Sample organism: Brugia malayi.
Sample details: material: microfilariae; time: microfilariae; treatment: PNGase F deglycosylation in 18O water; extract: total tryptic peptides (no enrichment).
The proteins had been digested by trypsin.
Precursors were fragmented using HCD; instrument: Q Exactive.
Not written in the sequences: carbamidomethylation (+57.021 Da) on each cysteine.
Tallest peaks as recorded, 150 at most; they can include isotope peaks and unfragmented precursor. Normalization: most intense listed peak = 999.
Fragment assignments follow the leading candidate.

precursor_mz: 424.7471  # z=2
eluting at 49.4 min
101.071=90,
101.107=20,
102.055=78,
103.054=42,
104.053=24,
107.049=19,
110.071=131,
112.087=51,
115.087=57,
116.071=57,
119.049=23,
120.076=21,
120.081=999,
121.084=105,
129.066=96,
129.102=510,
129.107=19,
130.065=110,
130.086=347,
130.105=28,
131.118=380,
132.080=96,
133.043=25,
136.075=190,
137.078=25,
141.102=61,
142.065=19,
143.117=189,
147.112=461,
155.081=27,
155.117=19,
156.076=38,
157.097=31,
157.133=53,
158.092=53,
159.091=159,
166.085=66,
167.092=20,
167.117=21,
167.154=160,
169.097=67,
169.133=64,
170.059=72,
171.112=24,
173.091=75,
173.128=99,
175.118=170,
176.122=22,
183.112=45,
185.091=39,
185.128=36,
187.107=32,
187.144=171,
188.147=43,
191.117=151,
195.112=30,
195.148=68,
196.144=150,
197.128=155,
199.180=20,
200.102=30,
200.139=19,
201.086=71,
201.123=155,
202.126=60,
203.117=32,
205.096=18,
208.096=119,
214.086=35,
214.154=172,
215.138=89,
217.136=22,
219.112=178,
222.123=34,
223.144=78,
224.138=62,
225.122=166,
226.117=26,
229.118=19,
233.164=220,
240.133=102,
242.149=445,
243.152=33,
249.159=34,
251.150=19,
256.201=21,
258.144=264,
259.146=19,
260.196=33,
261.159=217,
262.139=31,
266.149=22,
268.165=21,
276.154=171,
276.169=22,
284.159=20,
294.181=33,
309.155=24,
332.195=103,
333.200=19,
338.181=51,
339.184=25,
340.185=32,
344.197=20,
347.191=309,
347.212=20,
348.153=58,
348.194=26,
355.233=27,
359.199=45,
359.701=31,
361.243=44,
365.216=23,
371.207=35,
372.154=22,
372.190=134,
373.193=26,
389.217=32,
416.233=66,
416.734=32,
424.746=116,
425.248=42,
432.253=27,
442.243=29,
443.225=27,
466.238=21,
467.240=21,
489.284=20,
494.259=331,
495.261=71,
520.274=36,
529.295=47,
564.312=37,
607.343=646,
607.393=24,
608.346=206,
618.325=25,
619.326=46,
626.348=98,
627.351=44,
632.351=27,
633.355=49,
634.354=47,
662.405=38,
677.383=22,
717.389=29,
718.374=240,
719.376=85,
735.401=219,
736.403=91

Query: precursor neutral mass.
M = (m/z − 1.00728) × 2 = 847.480 Da.

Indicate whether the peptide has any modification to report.
No, none to report.

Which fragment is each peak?
y1: 147.11
y2: 276.15
y3: 347.19
y4: 494.26
y5: 607.34
y6: 735.40
b2: 242.15
b3: 355.23
y1-H2O: 129.10
y1-NH3: 130.09
y2-H2O: 258.14
y6-H2O: 717.39
y6-NH3: 718.37
y6-H2O++: 359.20
b2-H2O: 224.14
b2-NH3: 225.12
a2: 214.15
precursor-NH3++: 416.23
precursor++: 424.75
internal AE-CO: 173.09
internal FA-CO: 191.12
internal AE: 201.09
internal FA: 219.11
internal IF-CO: 233.16
internal IF: 261.16
internal IFA: 332.20
internal FAE: 348.15
internal QIF: 389.22
Imm-Q: 101.07
Imm-K: 101.11
Imm-E: 102.06
Imm-F: 120.08
Imm-F iso1: 121.08
b2 iso1: 243.15
y2-H2O iso1: 259.15
internal IFA iso1: 333.20
y3 iso1: 348.19
y6-H2O++ iso1: 359.70
precursor-NH3++ iso1: 416.73
precursor++ iso1: 425.25
y4 iso1: 495.26
y5 iso1: 608.35
y6-NH3 iso1: 719.38
y6 iso1: 736.40

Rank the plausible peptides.
IQIFAEK, confident

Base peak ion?
m/z 120.081 is due to Imm-F, that is, the immonium ion of phenylalanine.

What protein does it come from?
NADH-ubiquinone oxidoreductase 75 kDa subunit, mitochondrial (Bma-nuo-5, A0A0K0JNQ8), residues 510 to 516.

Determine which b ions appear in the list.
b2 and b3.

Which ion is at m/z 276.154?
m/z 276.154 = y2; the last 2 residues (EK), charge 1+.